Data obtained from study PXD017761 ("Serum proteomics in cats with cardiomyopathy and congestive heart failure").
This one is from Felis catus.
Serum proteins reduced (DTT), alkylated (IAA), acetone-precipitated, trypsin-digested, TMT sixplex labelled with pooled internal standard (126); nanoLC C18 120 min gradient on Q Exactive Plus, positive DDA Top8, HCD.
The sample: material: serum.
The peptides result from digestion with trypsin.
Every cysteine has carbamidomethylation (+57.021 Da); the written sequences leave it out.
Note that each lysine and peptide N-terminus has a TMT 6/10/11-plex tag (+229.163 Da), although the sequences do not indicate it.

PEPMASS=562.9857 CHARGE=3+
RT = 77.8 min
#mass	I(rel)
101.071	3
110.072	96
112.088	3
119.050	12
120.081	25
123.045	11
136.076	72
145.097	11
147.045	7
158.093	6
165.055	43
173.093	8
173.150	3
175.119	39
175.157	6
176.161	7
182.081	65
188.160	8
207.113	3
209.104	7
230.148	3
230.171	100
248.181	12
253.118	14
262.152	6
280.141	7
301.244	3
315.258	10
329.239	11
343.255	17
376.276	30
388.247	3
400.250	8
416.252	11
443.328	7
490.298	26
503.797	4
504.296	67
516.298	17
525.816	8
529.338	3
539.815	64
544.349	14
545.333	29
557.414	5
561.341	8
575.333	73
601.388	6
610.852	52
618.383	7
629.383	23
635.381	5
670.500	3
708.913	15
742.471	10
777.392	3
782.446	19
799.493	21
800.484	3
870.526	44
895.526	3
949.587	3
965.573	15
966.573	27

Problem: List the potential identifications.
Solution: ASAGILGAHAAAITAY - secure, 99%

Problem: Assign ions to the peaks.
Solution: cleaved tag (230.171), immonium H (110.072), b11++ (575.333), immonium Y (136.076), b9++ (504.296), y1 (182.081), b10++ (539.815), b12++ (610.852), b8 (870.526), b5 (629.383), b7 (799.493), b4 (516.298), b14-H2O++ (708.913), y2 (253.118), internal TA-CO (145.097), b6 (742.471), internal TA (173.093), internal AH (209.104), internal AHA (280.141), a5 (601.388)

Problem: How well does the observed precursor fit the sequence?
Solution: The m/z should be 562.9841 in theory, so the error is +2.9 ppm.

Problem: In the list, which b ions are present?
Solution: b4, b5, b6, b7, b8, b9, b10, b11 and b12.

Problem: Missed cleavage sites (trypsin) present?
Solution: No missed sites.